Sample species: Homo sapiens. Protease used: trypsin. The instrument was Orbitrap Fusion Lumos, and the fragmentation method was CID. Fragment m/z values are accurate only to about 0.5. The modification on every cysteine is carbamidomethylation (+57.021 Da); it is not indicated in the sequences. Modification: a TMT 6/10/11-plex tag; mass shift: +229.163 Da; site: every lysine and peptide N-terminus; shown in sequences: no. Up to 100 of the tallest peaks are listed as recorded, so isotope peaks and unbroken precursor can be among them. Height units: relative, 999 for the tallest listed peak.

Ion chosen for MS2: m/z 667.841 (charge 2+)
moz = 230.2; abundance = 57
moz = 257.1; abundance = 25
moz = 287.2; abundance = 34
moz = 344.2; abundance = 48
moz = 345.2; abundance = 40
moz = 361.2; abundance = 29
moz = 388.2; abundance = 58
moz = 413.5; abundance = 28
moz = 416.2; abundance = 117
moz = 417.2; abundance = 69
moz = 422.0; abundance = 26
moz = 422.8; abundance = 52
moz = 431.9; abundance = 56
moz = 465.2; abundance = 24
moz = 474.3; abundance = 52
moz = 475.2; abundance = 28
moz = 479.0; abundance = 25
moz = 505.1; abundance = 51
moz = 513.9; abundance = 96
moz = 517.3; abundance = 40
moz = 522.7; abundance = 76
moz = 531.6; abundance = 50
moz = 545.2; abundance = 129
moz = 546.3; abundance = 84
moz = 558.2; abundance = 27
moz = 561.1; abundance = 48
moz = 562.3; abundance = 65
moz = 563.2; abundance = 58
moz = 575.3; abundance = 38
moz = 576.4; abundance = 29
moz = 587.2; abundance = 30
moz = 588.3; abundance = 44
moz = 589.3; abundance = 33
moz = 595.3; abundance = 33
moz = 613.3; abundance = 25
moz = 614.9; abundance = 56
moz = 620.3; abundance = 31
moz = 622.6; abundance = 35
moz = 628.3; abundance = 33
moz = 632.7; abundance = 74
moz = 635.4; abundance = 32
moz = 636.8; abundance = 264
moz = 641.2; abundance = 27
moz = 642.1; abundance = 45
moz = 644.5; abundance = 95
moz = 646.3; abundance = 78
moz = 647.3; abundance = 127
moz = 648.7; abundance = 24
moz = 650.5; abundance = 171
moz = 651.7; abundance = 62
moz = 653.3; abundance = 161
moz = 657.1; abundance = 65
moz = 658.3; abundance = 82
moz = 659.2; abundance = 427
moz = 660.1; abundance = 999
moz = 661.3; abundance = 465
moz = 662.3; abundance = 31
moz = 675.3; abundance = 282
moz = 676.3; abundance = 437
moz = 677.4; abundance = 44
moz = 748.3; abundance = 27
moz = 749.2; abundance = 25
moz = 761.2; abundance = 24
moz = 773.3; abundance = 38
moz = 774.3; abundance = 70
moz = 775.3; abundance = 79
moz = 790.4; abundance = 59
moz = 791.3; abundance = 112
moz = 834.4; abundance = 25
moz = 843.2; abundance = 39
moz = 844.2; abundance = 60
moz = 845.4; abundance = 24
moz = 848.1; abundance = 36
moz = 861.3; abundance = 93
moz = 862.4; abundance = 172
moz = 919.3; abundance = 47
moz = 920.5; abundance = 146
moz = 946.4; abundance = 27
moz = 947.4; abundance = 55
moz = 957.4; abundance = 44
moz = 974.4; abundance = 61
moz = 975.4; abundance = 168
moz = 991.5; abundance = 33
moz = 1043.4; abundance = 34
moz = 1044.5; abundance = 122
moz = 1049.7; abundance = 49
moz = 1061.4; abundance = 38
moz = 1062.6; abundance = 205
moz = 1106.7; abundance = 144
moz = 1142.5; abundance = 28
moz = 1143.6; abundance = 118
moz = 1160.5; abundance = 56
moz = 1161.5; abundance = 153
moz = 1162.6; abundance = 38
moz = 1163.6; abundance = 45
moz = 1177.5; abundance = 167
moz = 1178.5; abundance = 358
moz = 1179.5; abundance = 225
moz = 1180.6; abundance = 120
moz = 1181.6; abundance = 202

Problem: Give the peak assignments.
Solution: 257.1 y2-NH3 | 287.2 b1 | 361.2 y3 | 388.2 a2 | 416.2 b2 | 474.3 y4 | 517.3 a3 | 545.2 b3 | 642.1 b4-H2O | 658.3 y6-NH3 | 659.2 parent-H2O++ | 660.1 b4 | 675.3 y6 | 774.3 b5 | 790.4 y7 | 843.2 b6-H2O | 844.2 b6-NH3 | 845.4 b6-NH3 iso1 | 861.3 b6 | 919.3 y8 | 957.4 b7-NH3 | 974.4 b7 | 1043.4 b8-H2O | 1044.5 b8-NH3 | 1061.4 b8 | 1142.5 b9-H2O | 1143.6 b9-NH3 | 1160.5 b9

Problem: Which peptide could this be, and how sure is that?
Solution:
1) GEEDNSLSVR (very strong, 99%)

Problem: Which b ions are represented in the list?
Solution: b1, b2, b3, b4, b5, b6, b7, b8 and b9.

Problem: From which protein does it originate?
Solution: CD82 antigen (CD82, P27701), residues 180 to 189.

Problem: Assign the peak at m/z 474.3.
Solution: The signal at m/z 474.3 corresponds to y4, namely the last 4 residues (LSVR), charge 1+.

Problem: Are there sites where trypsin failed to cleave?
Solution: Missed cleavages: none.